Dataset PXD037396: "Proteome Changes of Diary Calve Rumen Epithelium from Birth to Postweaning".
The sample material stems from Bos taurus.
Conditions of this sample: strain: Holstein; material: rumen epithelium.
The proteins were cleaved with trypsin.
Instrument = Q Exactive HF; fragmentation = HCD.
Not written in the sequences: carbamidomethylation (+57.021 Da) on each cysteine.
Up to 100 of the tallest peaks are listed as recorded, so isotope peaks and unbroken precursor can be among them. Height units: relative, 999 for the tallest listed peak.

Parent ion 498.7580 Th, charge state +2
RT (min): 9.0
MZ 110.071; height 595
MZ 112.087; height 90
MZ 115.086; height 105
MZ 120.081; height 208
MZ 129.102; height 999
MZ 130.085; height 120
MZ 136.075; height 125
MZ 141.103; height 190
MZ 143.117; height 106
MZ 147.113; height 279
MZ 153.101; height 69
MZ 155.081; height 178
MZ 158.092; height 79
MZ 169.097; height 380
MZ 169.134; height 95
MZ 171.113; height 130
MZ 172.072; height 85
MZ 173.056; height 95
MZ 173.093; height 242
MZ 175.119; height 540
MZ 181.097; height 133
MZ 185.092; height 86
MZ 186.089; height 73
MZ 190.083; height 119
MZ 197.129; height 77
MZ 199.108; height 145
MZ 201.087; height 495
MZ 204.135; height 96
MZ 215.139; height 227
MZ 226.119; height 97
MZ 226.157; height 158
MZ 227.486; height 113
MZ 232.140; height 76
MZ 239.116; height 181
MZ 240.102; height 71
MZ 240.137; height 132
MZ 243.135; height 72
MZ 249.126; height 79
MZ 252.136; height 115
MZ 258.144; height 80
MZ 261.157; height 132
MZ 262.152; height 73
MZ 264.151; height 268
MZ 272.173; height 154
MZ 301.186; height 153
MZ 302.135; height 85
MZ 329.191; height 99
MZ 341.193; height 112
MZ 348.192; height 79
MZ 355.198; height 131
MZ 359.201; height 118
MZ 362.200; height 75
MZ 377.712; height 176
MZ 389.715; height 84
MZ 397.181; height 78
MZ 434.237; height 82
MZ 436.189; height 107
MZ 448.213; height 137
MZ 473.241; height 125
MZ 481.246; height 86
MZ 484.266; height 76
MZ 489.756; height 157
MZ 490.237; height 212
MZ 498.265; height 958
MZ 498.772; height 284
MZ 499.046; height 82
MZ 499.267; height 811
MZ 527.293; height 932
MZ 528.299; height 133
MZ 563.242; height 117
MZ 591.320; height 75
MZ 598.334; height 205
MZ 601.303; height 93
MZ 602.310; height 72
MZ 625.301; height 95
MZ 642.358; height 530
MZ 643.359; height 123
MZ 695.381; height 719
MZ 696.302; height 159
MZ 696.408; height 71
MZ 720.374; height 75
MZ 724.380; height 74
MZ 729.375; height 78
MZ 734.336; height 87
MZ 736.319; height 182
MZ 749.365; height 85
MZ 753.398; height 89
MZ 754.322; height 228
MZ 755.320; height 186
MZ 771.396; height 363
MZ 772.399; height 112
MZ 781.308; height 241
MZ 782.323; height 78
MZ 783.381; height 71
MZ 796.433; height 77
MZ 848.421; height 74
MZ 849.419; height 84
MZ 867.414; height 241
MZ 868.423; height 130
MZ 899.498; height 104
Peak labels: 175.119 = y1 +R | 262.152 = y2 +S | 359.201 = y3 +P | 527.293 = y5 +PA | 264.151 = y5++ | 598.334 = y6 +A | 695.381 = y7 +P | 348.192 = y7++ | 796.433 = y8 +T | 201.087 = b2 +AE | 302.135 = b3 +T | 158.092 = y1-NH3 | 341.193 = y3-H2O | 389.715 = y8-H2O++ | 173.093 = a2 | 489.756 = prec-H2O++ | 490.237 = prec-NH3++ | 434.237 = internal PAPAP | 112.087 = immonium R-NH3 | 528.299 = y5 isotope
Hits:
1. AETPAPAPSR (very strong, 99%)
Matched intensity: 26%
Bonds covered: 7 of 9
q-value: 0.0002
Protein's organism: Bos taurus
Precursor neutral mass: 995.501 Da